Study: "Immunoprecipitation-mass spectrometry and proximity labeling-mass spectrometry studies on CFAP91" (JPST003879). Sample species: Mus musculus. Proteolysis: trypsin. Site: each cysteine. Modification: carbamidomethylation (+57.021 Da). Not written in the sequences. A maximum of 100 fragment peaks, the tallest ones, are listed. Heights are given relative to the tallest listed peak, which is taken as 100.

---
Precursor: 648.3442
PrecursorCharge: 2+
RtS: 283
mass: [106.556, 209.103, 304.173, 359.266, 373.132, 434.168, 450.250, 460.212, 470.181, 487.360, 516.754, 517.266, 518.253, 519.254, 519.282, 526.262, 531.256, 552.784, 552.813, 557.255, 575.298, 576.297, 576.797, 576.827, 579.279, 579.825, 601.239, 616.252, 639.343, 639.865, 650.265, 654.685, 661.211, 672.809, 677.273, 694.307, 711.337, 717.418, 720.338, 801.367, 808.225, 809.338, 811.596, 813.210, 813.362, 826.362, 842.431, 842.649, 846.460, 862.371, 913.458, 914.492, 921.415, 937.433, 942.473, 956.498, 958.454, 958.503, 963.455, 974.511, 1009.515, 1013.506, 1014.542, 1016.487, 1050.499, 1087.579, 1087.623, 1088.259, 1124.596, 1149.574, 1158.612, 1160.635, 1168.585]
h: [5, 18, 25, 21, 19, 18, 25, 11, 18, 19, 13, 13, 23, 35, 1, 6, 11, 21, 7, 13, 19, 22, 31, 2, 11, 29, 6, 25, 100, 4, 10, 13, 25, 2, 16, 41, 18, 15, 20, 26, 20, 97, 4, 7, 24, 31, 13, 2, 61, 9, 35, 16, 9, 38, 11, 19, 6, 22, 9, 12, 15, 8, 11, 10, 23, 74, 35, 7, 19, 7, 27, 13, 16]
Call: HALQEDDKLVK
Confidence: very strong
Theoretical neutral mass: 1294.6881 Da; Mass error: -11.0 ppm; Intensity explained: 45%; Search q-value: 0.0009; From protein: Cilia- and flagella-associated protein 91 (Cfap91, Q8BRC6); Residues: 529-539; Cleavage: one end was not made by the enzyme
What each peak is:
m/z 359.266: y3
m/z 487.360: y4
m/z 717.418: y6
m/z 846.460: y7
m/z 974.511: y8
m/z 1087.579: y9
m/z 579.825: y10²⁺
m/z 209.103: b2
m/z 450.250: b4
m/z 579.279: b5
m/z 694.307: b6
m/z 809.338: b7
m/z 937.433: b8
m/z 1149.574: b10
m/z 575.298: b10²⁺
m/z 956.498: y8-H2O
m/z 304.173: b3-H2O
m/z 460.212: b8-H2O²⁺
m/z 516.754: b9-H2O²⁺
m/z 639.343: precursor-H2O²⁺